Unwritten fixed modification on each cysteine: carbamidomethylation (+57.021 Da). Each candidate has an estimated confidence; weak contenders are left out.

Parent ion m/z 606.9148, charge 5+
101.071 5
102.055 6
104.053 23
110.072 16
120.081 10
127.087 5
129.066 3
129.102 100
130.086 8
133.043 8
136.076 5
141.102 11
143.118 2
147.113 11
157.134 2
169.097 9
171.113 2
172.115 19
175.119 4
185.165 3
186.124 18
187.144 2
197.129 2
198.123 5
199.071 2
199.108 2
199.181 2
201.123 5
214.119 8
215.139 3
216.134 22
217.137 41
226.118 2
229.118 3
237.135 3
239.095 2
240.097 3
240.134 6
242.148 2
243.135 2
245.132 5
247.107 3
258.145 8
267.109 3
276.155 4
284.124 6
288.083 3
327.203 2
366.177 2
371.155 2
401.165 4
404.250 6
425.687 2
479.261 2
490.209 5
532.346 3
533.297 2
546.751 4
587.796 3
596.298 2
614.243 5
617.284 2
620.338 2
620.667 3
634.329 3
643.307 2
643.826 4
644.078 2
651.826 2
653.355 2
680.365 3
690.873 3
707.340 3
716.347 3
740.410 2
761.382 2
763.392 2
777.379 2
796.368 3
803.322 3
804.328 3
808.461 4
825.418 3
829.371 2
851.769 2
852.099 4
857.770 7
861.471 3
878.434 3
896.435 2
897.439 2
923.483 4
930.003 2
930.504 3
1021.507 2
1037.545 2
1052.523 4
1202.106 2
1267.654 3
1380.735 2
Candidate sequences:
  MISKPADSQDVHELVLSKEDFEKKEK	99%
Molecular formula: C132H216N34O45S | Mass error: -0.1 ppm | Bond coverage: 18 of 25 | Observed mass: 3029.538 Da | Order not shown by the fragments: M1-I2, S3-K4, S8-D10, E13-L14, S17-K18, F21-E22
Labelled peaks: 147.113 = y1; 276.155 = y2; 404.250 = y3; 532.346 = y4; 808.461 = y6; 923.483 = y7; 1052.523 = y8; 1267.654 = y10; 634.329 = y10++; 1380.735 = y11; 690.873 = y11++; 740.410 = y12++; 861.471 = y14++; 930.003 = y15++; 620.338 = y15+++; 653.355 = y16+++; 763.392 = y19+++; 1202.106 = y20++; 825.418 = y21+++; 857.770 = y22+++; 245.132 = b2; 129.102 = y1-H2O; 130.086 = y1-NH3; 258.145 = y2-H2O; 217.137 = a2; 284.124 = int PAD; 366.177 = int VHE; 371.155 = int PADS; 479.261 = int VHEL; 614.243 = int PADSQD; 101.071 = Q immonium; 102.055 = E immonium; 104.053 = M immonium; 110.072 = H immonium; 120.081 = F immonium; 620.667 = y15+++ M+1; 930.504 = y15++ M+1

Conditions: Taxonomy: Homo sapiens. Recorded for this sample: material: peripheral blood mononuclear cells; treatment: inflammatory stimulation; extract: nuclear proteins; method: Q Exactive LC-MS/MS. For digestion, trypsin was used. These are HCD spectra.